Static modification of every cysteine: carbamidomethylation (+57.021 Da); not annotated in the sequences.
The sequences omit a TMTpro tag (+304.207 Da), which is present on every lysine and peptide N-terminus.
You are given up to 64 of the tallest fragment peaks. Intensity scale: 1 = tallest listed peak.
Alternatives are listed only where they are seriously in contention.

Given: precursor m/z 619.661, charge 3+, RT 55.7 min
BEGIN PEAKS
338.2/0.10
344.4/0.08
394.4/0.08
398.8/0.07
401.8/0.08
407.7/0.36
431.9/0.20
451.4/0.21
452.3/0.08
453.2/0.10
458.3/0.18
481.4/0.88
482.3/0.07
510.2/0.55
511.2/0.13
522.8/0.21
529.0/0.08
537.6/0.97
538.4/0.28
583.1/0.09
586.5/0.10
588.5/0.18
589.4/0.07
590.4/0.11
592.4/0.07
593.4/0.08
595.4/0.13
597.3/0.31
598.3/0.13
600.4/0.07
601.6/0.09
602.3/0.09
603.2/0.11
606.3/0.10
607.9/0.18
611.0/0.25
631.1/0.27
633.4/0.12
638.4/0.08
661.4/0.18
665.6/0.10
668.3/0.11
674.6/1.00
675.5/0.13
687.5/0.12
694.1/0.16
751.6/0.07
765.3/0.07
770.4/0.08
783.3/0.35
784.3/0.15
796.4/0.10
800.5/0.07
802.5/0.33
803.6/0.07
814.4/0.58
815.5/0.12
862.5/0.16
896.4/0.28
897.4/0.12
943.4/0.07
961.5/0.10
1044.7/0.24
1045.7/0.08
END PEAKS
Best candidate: TALASGGVLDASGDYR
How sure: 0.99
PTMs: only the fixed ones
Calculated mass: 1855.9600 Da
Bond coverage: 10 of 15
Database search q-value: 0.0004
Protein's organism: Homo sapiens
Neutral mass: 1855.961 Da
Order not shown by the fragments: T1-L3, S5-G7, Y15-R16
Peak annotations:
338.2	y2
453.2	y3
481.4	b8++
510.2	y4
511.2	y4 isotope
529.0	b9-H2O++
537.6	b9++
586.5	b10-H2O++
590.4	b3
595.4	b10++
597.3	y5
598.3	y5 isotope
631.1	b11++
633.4	a4
661.4	b4
668.3	y6
674.6	b12++
694.1	b13-H2O++
751.6	b14-H2O++
765.3	y7-H2O
783.3	y7
784.3	y7 isotope
862.5	b7
896.4	y8
897.4	y8 isotope
961.5	b8

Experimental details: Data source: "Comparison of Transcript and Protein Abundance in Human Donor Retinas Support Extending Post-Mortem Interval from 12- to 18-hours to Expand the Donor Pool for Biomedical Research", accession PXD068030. Source species: Homo sapiens. The protease used was trypsin. Spectra from Orbitrap Eclipse, fragmentation method CID. MS2 resolution: low (0.5 m/z tolerance).